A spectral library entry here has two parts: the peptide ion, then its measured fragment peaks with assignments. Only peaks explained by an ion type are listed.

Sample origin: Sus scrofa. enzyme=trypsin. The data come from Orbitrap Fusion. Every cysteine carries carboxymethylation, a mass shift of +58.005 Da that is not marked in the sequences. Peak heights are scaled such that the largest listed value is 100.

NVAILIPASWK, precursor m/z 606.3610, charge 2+
```
    (129.1022, 1) <y1-H2O>
    (130.0860, 2) <y1-NH3>
    (141.1020, 7) <internal PA-CO>
    (147.1127, 2) <y1>
    (157.1336, 4) <internal AI-CO>
    (169.0970, 9) <internal PA>
    (185.1282, 3) <internal AI>
    (186.1237, 100) <a2>
    (197.0923, 4) <b2-NH3>
    (199.1803, 2) <internal IL-CO>
    (214.1186, 62) <b2>
    (227.1751, 3) <internal IL>
    (256.1293, 3) <internal PAS>
    (257.1607, 4) <a3>
    (267.1460, 3) <b3-H2O>
    (268.1292, 4) <b3-NH3>
    (285.1562, 56) <b3>
    (298.2130, 9) <internal AIL>
    (333.1929, 4) <y2>
    (370.2455, 2) <a4>
    (381.2142, 3) <b4-NH3>
    (398.2408, 17) <b4>
    (411.2990, 3) <internal AILI>
    (420.2246, 7) <y3>
    (442.2097, 3) <internal PASW>
    (483.3311, 2) <a5>
    (494.2994, 3) <b5-NH3>
    (511.3251, 8) <b5>
    (570.3040, 5) <y5-H2O>
    (588.3151, 94) <y5>
    (597.8488, 2) <prec-NH3++>
    (624.4088, 2) <b6>
    (683.3851, 3) <y6-H2O>
    (701.3996, 35) <y6>
    (814.4829, 65) <y7>
    (927.5669, 42) <y8>
    (998.6024, 87) <y9>
```
Posterior probability: 0.99

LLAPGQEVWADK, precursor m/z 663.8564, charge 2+
```
    (129.1017, 11) <y1-H2O>
    (130.0856, 7) <y1-NH3>
    (147.1121, 10) <y1>
    (199.1801, 54) <a2>
    (227.1750, 66) <b2>
    (283.1387, 5) <internal PGQ>
    (298.2124, 15) <b3>
    (333.1759, 7) <y3>
    (511.2538, 7) <internal PGQEV>
    (515.2543, 100) <y9++>
    (519.2579, 16) <y4>
    (550.7726, 43) <y10++>
    (618.3252, 6) <y5>
    (654.8461, 9) <prec-H2O++>
    (697.3315, 6) <internal PGQEVW>
    (747.3673, 9) <y6>
    (875.4299, 5) <y7>
    (932.4490, 31) <y8>
    (1029.5002, 96) <y9>
    (1100.5320, 32) <y10>
```
Posterior probability: 0.99